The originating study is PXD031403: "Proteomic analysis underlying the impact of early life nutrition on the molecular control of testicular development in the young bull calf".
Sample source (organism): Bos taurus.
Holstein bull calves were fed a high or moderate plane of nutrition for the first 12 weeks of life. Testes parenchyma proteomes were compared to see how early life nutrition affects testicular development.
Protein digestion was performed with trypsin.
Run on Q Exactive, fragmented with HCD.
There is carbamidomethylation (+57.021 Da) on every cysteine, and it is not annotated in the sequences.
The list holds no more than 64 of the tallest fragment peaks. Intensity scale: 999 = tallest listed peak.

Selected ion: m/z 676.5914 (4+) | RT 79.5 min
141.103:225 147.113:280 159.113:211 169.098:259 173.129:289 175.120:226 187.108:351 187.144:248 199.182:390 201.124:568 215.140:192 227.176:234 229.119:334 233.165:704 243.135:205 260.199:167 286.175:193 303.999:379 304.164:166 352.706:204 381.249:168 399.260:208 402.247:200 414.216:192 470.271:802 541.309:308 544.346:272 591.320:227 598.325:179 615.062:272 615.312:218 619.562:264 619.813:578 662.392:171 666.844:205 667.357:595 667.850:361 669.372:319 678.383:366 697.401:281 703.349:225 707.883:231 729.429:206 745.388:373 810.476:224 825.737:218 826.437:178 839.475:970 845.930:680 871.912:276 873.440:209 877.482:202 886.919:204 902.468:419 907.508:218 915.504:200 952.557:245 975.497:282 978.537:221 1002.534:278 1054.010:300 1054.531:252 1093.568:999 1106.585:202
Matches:
* EVPATVDGMLGGYGHISSIDINSSRK - 0.90
Chemical formula: C115H187N33O40S
Calculated monoisotopic mass: 2702.3334 Da
Intensity explained: 23%
Bond coverage: 8 of 25
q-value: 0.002
Species: Bos taurus
Precursor neutral mass: 2702.336 Da
Order not shown by the fragments: E1-V2, P3-V6, D7-M9, G11-I16, S17-D20, N22-R25
Fragment matches: 147.113 y1; 591.320 y5; 352.706 y6^2; 1106.585 y10; 845.930 y16^2; 902.468 y17^2; 1054.010 y20^2; 825.737 y24^3; 619.562 y24^4; 229.119 b2; 1002.534 y9-NH3; 201.124 a2; 619.813 y24^4 iso1